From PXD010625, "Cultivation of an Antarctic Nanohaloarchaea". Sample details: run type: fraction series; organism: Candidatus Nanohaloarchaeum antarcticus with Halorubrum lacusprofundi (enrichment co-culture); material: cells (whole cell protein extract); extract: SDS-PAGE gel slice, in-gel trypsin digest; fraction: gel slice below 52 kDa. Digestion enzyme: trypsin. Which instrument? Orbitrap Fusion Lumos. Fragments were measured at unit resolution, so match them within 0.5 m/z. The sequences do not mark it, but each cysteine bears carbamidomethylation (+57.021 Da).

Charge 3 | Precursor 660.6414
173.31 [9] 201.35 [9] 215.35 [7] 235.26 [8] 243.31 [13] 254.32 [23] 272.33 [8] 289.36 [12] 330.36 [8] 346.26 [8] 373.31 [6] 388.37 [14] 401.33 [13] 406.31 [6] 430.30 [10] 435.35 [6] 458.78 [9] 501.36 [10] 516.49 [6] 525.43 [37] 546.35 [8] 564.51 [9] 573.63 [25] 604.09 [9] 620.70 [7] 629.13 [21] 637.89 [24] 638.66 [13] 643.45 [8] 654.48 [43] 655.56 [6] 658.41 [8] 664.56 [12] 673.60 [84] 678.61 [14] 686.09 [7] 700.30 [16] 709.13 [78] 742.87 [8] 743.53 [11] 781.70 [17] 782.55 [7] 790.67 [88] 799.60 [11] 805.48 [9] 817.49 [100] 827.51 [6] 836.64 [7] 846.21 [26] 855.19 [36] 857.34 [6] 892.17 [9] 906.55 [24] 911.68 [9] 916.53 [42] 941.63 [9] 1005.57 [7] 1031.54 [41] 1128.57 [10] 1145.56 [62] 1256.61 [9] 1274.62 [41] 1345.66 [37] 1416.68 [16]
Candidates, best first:
* ASLEYAAENDVYEHVNR (almost certain)
Elemental formula: C85H126N24O31
Precursor error: +0.1 ppm
Matched intensity: 69%
Cleavages seen: 14 of 16
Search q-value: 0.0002
Measured neutral mass: 1978.902 Da
Residues whose order the peaks leave open: A1-S2, N16-R17
Fragment annotation:
201.35  b4 2+
289.36  y2
373.31  a4
388.37  y3
401.33  b4
458.78  y7 2+
516.49  y8 2+
525.43  y4
546.35  b5-H2O
573.63  y9 2+ or b11-H2O 2+
637.89  y10 2+
654.48  y5
655.56  y5 13C
673.60  y11 2+
709.13  y12 2+
790.67  y13 2+
817.49  y6
855.19  y14 2+
911.68  y15 2+
916.53  y7
1031.54  y8
1128.57  y9-NH3
1145.56  y9
1256.61  y10-H2O
1274.62  y10
1345.66  y11
1416.68  y12